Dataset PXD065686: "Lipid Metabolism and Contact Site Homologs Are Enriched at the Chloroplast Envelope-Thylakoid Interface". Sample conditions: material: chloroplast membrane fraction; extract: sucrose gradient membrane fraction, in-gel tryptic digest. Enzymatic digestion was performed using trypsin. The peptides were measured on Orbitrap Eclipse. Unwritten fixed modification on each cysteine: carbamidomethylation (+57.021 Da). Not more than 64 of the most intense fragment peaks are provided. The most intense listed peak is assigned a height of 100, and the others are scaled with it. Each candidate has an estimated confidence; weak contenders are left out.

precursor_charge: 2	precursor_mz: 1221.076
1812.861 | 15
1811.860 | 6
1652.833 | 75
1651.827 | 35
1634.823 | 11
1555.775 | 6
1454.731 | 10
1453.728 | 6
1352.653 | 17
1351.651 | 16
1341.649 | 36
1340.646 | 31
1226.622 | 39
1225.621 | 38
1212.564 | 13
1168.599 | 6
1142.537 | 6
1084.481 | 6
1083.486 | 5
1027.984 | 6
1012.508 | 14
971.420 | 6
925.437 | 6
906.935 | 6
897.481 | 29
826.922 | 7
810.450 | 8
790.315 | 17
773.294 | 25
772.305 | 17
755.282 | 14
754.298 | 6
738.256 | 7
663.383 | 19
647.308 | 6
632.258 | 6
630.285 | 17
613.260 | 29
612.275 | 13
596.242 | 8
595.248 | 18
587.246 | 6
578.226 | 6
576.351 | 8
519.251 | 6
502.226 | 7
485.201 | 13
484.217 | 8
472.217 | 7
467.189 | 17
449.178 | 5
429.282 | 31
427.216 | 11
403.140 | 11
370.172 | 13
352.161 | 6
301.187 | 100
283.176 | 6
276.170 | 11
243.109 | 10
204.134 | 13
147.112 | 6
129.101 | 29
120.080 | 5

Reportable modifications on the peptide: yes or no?
No modification to report.

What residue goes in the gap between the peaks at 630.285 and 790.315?
The residue matching the gap of 160.030 is cysteine (C) with carbamidomethylation, residue mass 160.031.

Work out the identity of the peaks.
m/z 301.187: y3
m/z 1226.622: y12 M+1
m/z 1225.621: y12
m/z 1341.649: y13 M+1
m/z 1651.827: y16
m/z 429.282: y4
m/z 1340.646: y13
m/z 897.481: y8
m/z 129.101: y1-H2O
m/z 613.260: b7-NH3
m/z 773.294: b8-NH3
m/z 663.383: y6
m/z 630.285: b7
m/z 790.315: b8
m/z 772.305: b8-H2O
m/z 1012.508: y9
m/z 612.275: b7-H2O
m/z 370.172: b5-H2O
m/z 485.201: b6-NH3
m/z 1212.564: parent-NH3++
m/z 204.134: y2
m/z 427.216: internal-PTID
m/z 276.170: internal-FK
m/z 403.140: internal-NQC
m/z 243.109: internal-NQ
m/z 1454.731: y14 M+1
m/z 484.217: b6-H2O
m/z 576.351: y5
m/z 810.450: y7
m/z 502.226: b6
m/z 1168.599: y11
m/z 147.112: y1
m/z 1453.728: y14
m/z 283.176: y3-H2O
m/z 1811.860: y17
m/z 1084.481: b11-NH3
m/z 120.080: imm. F
m/z 1083.486: b11-H2O

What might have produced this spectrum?
GTGTANQCPTIDGGVDSFSFKPGK (prob. 0.99)

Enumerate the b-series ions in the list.
b6, b7 and b8.

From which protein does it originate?
Oxygen-evolving enhancer protein 1, chloroplastic (PSBO, P14226, Pisum sativum), residues 103 to 126 (not unique: other genes encoding it, 1).